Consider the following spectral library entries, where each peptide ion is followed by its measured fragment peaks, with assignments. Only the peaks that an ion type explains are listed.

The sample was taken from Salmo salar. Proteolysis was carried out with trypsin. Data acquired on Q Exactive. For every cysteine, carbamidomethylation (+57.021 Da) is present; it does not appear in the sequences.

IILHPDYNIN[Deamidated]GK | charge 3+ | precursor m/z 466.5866
x=199.181 y=71 (a2)
x=204.135 y=65 (y2)
x=301.151 y=10 (y3-18)
x=319.161 y=63 (y3)
x=364.234 y=49 (internal-ILH)
x=376.151 y=16 (internal-PDY)
x=393.140 y=3 (internal-DYN)
x=414.235 y=8 (y4-18)
x=432.245 y=21 (y4)
x=461.217 y=4 (y8^2+)
x=490.194 y=53 (internal-PDYN)
x=520.744 y=13 (y9-18^2+)
x=529.749 y=10 (y9^2+)
x=530.252 y=10 (y9^2+ isotope)
x=546.290 y=13 (y5)
x=603.280 y=32 (internal-PDYNI)
x=709.349 y=29 (y6)
x=718.305 y=33 (internal-PDYNIN[Deamidated])
x=824.380 y=9 (y7)
x=903.419 y=18 (y8-18)
x=921.431 y=100 (y8)
x=966.500 y=3 (b8)
x=967.508 y=3 (b8 isotope)
Confidence: 99%